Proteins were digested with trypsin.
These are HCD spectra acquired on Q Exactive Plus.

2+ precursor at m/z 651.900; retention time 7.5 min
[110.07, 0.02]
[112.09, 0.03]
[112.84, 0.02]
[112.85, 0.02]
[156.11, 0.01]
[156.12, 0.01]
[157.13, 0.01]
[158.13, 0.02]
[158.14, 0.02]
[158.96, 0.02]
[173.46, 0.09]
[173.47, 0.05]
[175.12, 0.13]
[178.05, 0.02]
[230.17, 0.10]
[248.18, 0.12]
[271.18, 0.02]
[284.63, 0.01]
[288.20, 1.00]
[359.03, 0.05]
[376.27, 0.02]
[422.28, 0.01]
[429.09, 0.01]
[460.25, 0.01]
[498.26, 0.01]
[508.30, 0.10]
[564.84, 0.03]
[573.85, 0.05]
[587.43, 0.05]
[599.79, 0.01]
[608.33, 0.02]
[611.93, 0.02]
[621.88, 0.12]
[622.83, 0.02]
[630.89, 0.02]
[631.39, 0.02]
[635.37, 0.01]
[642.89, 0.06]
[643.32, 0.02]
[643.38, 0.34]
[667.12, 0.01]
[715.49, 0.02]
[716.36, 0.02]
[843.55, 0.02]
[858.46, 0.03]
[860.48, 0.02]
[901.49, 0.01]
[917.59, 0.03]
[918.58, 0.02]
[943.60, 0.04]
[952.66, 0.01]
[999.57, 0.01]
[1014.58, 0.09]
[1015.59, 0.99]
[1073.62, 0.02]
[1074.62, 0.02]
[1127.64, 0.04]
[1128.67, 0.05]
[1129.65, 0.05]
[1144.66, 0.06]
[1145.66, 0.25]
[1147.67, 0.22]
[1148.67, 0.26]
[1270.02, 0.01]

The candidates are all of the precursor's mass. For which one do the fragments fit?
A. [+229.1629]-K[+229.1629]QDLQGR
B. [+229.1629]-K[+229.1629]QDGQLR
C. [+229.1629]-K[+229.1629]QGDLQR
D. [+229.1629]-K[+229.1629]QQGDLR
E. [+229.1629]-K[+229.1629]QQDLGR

Choose D, [+229.1629]-K[+229.1629]QQGDLR. Compare the matched b and y ions: 7 for A, 9 for B, 6 for C, 11 for D and 8 for E.

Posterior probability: 0.90
Ions assigned: imm. R-NH3 at 112.09, y1 at 175.12, tag ion at 230.17, y2-NH3 at 271.18, y2 at 288.20, y4 at 460.25, b5^2+ at 508.30, b6^2+ at 564.84, b1 at 587.43, precursor-H2O^2+ at 642.89, precursor-NH3^2+ at 643.38, b2 at 715.49, y6 at 716.36, b3 at 843.55, b5 at 1015.59, b6 at 1128.67